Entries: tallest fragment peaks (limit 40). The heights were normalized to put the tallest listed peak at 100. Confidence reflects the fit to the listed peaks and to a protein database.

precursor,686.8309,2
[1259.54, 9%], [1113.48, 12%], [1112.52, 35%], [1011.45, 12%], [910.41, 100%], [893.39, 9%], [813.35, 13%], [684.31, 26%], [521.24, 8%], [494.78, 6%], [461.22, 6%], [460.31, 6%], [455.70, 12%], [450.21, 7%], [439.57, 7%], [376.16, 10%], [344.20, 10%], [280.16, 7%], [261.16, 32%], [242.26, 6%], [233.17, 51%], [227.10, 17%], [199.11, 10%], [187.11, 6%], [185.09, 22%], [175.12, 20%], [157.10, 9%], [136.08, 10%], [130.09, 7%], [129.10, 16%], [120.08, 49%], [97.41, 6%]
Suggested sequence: IFTTPEYAGW(diox)R
Conf.: 90%
Modifications: dioxidation on W10
Monoisotopic mass: 1371.6459 Da
Error: +1.0 ppm
Explained intensity: 77%
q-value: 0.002
Explained peaks:
imm(F)	120.08
imm(Y)	136.08
y1	175.12
TP internal	199.11
PE internal	227.10
a2	233.17
b2	261.16
b3-18	344.20
y2-17	376.16
y3	450.21
y7^2+	455.70
y4	521.24
y5	684.31
y6	813.35
y7-17	893.39
y7	910.41
y8	1011.45
y9	1112.52

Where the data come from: enzyme=trypsin. For these measurements the instrument was Q Exactive and fragmentation was done by HCD.